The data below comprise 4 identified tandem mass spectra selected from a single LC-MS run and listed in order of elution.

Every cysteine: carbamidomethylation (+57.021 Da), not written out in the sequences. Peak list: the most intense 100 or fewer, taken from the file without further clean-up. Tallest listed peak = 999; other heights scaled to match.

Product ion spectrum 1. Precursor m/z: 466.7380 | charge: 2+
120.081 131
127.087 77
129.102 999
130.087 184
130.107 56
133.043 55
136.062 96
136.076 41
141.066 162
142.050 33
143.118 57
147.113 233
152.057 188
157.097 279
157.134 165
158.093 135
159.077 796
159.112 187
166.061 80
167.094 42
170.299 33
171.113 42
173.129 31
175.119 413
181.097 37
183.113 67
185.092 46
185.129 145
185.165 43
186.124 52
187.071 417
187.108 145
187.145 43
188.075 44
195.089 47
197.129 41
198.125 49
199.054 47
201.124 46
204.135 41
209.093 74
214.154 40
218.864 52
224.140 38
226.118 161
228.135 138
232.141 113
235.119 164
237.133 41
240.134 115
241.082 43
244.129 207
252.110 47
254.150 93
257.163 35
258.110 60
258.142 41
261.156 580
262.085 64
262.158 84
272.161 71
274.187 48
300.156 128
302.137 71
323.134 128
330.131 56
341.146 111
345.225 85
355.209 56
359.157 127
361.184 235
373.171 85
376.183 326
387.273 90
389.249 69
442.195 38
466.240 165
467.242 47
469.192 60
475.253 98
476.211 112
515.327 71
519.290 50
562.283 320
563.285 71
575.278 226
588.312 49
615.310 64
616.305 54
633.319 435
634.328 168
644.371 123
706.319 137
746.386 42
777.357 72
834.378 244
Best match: DAIASVN[Deamidated]NK (probable)
Modifications: deamidation on N7
Calculated monoisotopic mass: 931.4611 Da
Source protein: 30S ribosomal protein S1 (rpsA, B4ET27)
Ions assigned: y1-H2O (129.102) | y1-NH3 (130.087) | y1-H2O M+1 (130.107) | y1 (147.113) | a2 (159.077) | b2 (187.071) | b2 M+1 (188.075) | y2-NH3 (244.129) | y2 (261.156) | y2 M+1 (262.158) | a3 (272.161) | b3 (300.156) | int(SVN[Deamidated]) (302.137) | y3-NH3 (359.157) | int(ASVN[Deamidated]) (373.171) | y3 (376.183) | y4 (475.253) | y5 (562.283) | y5 M+1 (563.285) | y6-H2O (615.310) | y6 (633.319) | y6 M+1 (634.328)

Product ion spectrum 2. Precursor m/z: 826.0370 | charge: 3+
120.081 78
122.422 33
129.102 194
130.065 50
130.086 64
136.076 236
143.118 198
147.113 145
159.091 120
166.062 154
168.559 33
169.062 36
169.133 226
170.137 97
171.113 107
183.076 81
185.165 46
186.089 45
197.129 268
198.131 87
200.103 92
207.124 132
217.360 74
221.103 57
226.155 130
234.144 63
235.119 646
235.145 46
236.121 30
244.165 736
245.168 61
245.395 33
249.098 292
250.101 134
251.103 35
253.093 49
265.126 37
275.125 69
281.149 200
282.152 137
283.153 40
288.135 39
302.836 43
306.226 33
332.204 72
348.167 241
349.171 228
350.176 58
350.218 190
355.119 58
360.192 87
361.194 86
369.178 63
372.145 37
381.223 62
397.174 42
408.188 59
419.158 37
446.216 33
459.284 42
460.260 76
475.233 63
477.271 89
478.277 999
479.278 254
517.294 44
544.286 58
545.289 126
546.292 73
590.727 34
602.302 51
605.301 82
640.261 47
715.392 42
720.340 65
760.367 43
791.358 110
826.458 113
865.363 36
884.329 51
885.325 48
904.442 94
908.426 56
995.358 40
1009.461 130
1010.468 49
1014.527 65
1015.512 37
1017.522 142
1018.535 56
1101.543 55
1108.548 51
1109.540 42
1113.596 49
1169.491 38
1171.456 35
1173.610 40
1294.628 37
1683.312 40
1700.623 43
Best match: VAQGDLEDGCHWVTWEDPHPK (probable)
Modifications: only the fixed ones
Calculated monoisotopic mass: 2475.0914 Da
Source protein: Aminopeptidase N (pepN, B4EVC1)
Ions assigned: y1-H2O (129.102) | y1-NH3 (130.086) | a2 (143.118) | y1 (147.113) | Imm-W (159.091) | b2 (171.113) | y2-H2O (226.155) | y2 (244.165) | y2 M+1 (245.168) | int(GCH) (355.119) | y3 (381.223) | y4 (478.277) | y4 M+1 (479.278) | y7 (908.426) | y9 (1108.548) | y10 (1294.628)

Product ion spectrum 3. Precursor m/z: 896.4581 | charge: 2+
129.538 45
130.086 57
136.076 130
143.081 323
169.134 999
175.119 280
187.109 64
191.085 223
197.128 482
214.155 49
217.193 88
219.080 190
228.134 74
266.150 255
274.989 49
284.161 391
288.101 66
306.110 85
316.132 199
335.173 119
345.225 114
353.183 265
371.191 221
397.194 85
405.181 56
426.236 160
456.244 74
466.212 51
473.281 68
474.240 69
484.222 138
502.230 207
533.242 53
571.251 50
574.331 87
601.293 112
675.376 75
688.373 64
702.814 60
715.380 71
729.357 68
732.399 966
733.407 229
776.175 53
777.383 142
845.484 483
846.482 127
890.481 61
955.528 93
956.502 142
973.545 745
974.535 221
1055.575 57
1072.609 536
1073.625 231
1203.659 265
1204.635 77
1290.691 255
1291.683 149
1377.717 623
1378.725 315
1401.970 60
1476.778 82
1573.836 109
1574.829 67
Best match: SMPVSSMVQIGTTQGLR (secure)
Modifications: none
Calculated monoisotopic mass: 1790.9019 Da
Source protein: Protein FdhE homolog (fdhE, B4F0S1)
Ions assigned: int(PV-CO) (169.134) | y1 (175.119) | int(VS) (187.109) | a2 (191.085) | int(PV) (197.128) | b2 (219.080) | int(VQ) (228.134) | int(PVS-H2O) (266.150) | int(PVS) (284.161) | int(SSM-H2O) (288.101) | int(SSM) (306.110) | b3 (316.132) | y3 (345.225) | int(PVSS) (371.191) | b4-H2O (397.194) | int(VSSM) (405.181) | y4 (473.281) | a5 (474.240) | b5-H2O (484.222) | b5 (502.230) | b6-H2O (571.251) | y5 (574.331) | y6 (675.376) | y7-NH3 (715.380) | y7 (732.399) | y7 M+1 (733.407) | y8 (845.484) | y8 M+1 (846.482) | y9-H2O (955.528) | y9 (973.545) | y10-NH3 (1055.575) | y10 (1072.609) | y11 (1203.659) | y12 (1290.691) | y12 M+1 (1291.683) | y13 (1377.717) | y13 M+1 (1378.725) | y14 (1476.778) | y15 (1573.836) | y15 M+1 (1574.829)

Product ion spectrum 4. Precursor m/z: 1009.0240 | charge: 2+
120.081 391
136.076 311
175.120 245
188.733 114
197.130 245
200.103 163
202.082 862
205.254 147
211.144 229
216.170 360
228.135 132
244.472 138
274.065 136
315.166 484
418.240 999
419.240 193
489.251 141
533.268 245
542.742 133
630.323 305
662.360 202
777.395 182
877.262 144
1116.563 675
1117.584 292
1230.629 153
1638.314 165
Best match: SNLIGM[Oxidation]GVLPLEFPN[Deamidated]GVSR (probable)
Modifications: oxidation on M6 and deamidation on N15
Calculated monoisotopic mass: 2016.0350 Da
Source protein: Aconitate hydratase (acnA, B4EW11)
Ions assigned: Imm-F (120.081) | y1 (175.120) | b2 (202.082) | int(LP) (211.144) | int(NL) (228.135) | b3 (315.166) | y4 (418.240) | y4 M+1 (419.240) | y5 (533.268) | y6 (630.323) | y7 (777.395) | y10 (1116.563)

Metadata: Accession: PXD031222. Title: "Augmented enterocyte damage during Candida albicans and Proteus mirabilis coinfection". The study covers Candida albicans and Proteus mirabilis HI4320. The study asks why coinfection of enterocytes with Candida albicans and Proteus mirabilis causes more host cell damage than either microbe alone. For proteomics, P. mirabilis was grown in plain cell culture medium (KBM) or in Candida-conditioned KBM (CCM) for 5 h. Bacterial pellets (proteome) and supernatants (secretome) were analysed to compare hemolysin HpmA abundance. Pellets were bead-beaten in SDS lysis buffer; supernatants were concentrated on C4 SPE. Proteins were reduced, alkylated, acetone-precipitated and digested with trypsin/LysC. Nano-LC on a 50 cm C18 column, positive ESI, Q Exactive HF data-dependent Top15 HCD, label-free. Sample details: strain: HI4320; medium: KBM cell culture medium; treatment: none (unconditioned medium); time: 5 h. Enzymatic digestion was performed using trypsin. Instrument of acquisition: Q Exactive HF.